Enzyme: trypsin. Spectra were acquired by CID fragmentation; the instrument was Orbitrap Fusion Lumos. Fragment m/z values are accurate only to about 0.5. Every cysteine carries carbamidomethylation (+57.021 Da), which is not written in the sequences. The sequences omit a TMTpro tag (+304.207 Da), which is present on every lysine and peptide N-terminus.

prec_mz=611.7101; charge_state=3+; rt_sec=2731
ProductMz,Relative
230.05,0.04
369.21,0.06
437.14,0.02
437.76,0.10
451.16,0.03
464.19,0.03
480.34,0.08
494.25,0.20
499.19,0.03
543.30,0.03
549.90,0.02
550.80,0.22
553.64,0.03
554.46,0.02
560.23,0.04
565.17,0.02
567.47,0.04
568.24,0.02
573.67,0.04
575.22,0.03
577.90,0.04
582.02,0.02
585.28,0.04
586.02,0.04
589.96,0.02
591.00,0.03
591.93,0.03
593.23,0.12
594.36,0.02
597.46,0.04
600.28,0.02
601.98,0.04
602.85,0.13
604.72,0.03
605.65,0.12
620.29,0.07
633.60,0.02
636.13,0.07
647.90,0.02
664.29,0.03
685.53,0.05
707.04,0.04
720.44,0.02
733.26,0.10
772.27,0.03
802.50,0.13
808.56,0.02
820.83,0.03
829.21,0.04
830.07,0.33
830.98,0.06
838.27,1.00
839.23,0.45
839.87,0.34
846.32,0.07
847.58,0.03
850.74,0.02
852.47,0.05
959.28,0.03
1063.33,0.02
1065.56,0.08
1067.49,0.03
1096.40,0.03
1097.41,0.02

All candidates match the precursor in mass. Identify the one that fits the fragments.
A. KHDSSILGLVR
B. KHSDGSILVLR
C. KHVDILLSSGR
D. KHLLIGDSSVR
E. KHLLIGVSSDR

Option E, KHLLIGVSSDR.

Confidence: 99%
Identified fragments: {"b2^2+": 437.76, "y4": 464.19, "b3^2+": 494.25, "b4^2+": 550.80, "precursor-H2O^3+": 605.65, "y6": 620.29, "b7^2+": 685.53, "y7": 733.26, "b10^2+": 830.07, "y8": 846.32, "y10": 1096.40, "y10 13C": 1097.41}